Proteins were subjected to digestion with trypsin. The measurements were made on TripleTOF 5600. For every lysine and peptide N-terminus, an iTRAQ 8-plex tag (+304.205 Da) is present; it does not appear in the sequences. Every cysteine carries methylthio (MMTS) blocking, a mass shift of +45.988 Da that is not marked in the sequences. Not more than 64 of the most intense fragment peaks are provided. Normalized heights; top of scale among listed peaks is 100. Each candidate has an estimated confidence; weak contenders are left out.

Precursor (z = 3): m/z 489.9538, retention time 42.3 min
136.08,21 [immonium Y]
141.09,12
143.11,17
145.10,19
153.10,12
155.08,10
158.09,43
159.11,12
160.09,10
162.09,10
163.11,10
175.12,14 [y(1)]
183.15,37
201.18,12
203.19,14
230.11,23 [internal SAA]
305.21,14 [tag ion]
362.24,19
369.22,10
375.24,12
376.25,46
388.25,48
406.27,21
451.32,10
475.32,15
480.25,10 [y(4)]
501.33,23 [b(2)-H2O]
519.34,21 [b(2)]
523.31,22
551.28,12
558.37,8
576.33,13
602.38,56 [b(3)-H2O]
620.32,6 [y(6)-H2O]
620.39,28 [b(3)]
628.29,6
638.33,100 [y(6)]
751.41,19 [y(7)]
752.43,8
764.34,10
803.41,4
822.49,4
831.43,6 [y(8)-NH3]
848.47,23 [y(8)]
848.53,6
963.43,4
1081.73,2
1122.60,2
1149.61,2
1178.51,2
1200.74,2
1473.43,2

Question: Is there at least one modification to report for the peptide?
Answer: No, nothing to report.

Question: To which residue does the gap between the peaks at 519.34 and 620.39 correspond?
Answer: The spacing of 101.05 matches threonine (T), whose residue mass is 101.05.

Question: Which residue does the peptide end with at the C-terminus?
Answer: That is arginine (R).

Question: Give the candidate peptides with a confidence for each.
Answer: TLTPISAAYAR (confident, 99%)

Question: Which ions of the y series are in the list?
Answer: y1, y4, y6, y7 and y8.